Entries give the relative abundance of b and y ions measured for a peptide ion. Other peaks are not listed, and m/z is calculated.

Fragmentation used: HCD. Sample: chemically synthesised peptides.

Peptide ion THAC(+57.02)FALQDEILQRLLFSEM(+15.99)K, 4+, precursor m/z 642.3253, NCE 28
147.1128  5 "y_1" / 239.1139  6 "b_2" / 294.1482  5 "y_2" / 310.1510  4 "b_3" / 329.1493  3 "y_5++" / 344.6472  30 "b_6++" / 401.1892  13 "b_7++" / 465.2185  4 "b_8++" / 470.1816  12 "b_4" / 510.2228  8 "y_4" /
520.2839  6 "y_8++" / 522.7320  5 "b_9++" / 561.9472  6 "b_14+++" / 584.3132  18 "y_9++" / 587.2533  4 "b_10++" / 589.3099  6 "y_14+++" / 617.2501  26 "b_5" / 637.3366  8 "b_16+++" / 640.8552  39 "y_10++" / 643.7953  4 "b_11++" /
657.2913  22 "y_5" / 688.2872  100 "b_6" / 697.3972  30 "y_11++" / 761.9185  31 "y_12++" / 770.3753  4 "y_6" / 801.3712  34 "b_7" / 819.4320  81 "y_13++" / 883.4594  51 "y_7" / 883.4613  51 "y_14++" / 898.9592  5 "b_15++" /
929.4298  7 "b_8" / 940.0033  12 "y_15++" / 1173.4994  4 "b_10"

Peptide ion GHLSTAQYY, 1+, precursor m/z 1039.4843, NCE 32
182.0812  4 "y_1" / 195.0876  100 "b_2" / 308.1717  68 "b_3" / 345.1445  3 "y_2" / 395.2037  19 "b_4" / 496.2514  9 "b_5" / 567.2885  25 "b_6" / 695.3471  21 "b_7" / 858.4105  8 "b_8"

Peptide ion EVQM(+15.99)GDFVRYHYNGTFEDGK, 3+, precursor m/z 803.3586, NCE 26
147.1128  10 "y_1" / 204.1343  46 "y_2" / 229.1183  28 "b_2" / 319.1612  12 "y_3" / 357.1768  10 "b_3" / 743.8391  12 "y_12++" / 753.3414  13 "y_7" / 771.3457  68 "b_12++" / 793.3734  14 "y_13++" / 866.9075  34 "y_14++" /
867.3843  54 "y_8" / 924.4210  13 "y_15++" / 952.9318  100 "y_16++" / 1026.4495  55 "y_17++" / 1030.4476  36 "y_9" / 1045.4573  14 "b_17++" / 1090.4788  25 "y_18++" / 1102.9707  33 "b_18++"

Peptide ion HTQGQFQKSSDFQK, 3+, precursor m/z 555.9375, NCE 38
147.1128  53 "y_1" / 239.1139  65 "b_2" / 275.1714  20 "y_2" / 276.6299  3 "b_5++" / 367.1725  11 "b_3" / 422.2398  35 "y_3" / 424.1939  20 "b_4" / 521.7569  4 "b_9++" / 537.2667  16 "y_4" / 552.2525  100 "b_5" /
565.2729  15 "b_10++" / 622.7864  30 "b_11++" / 624.2988  19 "y_5" / 650.3200  2 "y_11++" / 696.3206  3 "b_12++" / 699.3209  36 "b_6" / 711.3308  71 "y_6" / 714.3493  2 "y_12++" / 764.8732  3 "y_13++" / 827.3795  37 "b_7" /
839.4258  45 "y_7" / 955.4744  2 "b_8" / 967.4843  3 "y_8" / 1114.5527  8 "y_9" / 1299.6328  3 "y_11"

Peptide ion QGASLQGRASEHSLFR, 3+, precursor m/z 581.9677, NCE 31
175.1190  18 "y_1" / 186.0873  11 "b_2" / 257.1244  11 "b_3" / 322.1874  2 "y_2" / 330.1848  16 "y_5++" / 435.2714  7 "y_3" / 522.3035  37 "y_4" / 580.3020  88 "y_10++" / 644.3312  100 "y_11++" / 659.3624  20 "y_5" /
700.8733  41 "y_12++" / 744.3893  76 "y_13++" / 779.9079  60 "y_14++" / 788.4050  3 "y_6" / 808.4186  72 "y_15++" / 946.4741  4 "y_8"